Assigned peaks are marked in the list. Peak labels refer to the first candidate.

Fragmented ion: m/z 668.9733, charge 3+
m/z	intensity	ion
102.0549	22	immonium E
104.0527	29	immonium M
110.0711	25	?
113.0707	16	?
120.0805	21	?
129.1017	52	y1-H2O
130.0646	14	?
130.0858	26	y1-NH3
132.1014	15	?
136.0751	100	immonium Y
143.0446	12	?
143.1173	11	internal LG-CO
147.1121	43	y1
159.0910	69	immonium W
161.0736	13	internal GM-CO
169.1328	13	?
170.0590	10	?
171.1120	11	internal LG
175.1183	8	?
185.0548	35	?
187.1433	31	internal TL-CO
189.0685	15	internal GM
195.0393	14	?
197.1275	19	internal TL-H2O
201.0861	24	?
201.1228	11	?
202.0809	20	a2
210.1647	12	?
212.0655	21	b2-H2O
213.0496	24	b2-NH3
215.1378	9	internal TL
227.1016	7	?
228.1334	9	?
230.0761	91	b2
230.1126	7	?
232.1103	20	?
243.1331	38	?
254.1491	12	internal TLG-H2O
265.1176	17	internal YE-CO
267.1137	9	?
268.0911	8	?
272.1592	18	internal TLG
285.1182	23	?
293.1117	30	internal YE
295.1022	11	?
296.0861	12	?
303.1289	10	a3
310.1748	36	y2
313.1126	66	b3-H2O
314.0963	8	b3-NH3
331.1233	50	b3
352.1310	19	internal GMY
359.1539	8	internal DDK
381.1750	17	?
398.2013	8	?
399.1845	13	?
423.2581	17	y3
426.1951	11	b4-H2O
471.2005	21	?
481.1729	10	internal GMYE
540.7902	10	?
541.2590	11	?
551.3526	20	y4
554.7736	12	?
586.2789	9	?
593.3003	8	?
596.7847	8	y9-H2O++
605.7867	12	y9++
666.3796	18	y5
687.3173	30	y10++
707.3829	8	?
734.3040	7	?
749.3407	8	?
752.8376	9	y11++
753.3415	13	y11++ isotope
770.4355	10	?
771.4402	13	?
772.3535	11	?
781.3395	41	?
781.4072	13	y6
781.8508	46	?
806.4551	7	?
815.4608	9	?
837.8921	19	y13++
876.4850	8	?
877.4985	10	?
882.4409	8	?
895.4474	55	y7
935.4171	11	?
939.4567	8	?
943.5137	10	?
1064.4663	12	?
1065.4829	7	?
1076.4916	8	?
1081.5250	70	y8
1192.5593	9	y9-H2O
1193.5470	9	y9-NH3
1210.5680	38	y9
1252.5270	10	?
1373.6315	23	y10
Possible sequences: {"DNTLGMYEWNDDKLYK": 0.99}
Chemical formula: C89H129N21O30S; Calculated mass: 2003.8935 Da; Precursor error: +2.3 ppm; Explained intensity: 63%; Bond coverage: 13 of 15; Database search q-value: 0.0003; Source protein: Acidic mammalian chitinase-like (LOC116288316, A0A6P8HE76); Position in protein: 62-77; Precursor neutral mass: 2003.898 Da; Order taken from the database: D1-N2, L4-G5

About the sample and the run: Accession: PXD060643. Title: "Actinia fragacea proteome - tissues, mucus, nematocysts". The biological material was derived from Actinia fragacea. Recorded for this sample: extract: SDT buffer protein extract, trypsin digest. Protease for the digest: trypsin. Spectrometer: Q Exactive HF.